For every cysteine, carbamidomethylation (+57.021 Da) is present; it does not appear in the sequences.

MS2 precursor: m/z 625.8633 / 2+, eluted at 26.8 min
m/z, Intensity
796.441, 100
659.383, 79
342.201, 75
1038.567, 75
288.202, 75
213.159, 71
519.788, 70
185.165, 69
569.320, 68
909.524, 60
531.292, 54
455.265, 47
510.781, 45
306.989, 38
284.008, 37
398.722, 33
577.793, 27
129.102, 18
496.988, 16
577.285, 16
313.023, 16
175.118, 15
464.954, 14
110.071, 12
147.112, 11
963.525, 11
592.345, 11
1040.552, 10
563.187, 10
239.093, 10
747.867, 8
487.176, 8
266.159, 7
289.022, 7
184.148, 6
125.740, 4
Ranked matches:
1) IVEIHKNELR (99%)
Molecular formula: C55H95N17O16; Calculated mass: 1249.7143 Da; Backbone bonds with an ion: 8 of 9; Source protein: FERM domain-containing protein 3 (FRMD3, A2A2Y4); Neutral mass: 1249.712 Da
Fragment ions: 796.441: y6, 659.383: y5, 342.201: b3, 1038.567: y8, 288.202: y2, 213.159: b2, 519.788: y8^2, 185.165: a2, 569.320: y9^2, 909.524: y7, 531.292: y4, 455.265: y7^2, 510.781: y8-18^2, 398.722: y6^2, 175.118: y1, 110.071: imm(H), 963.525: b8, 592.345: b5, 266.159: internal-HK

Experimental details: Organism: Homo sapiens. The proteins had been digested by trypsin. Fragmentation by HCD.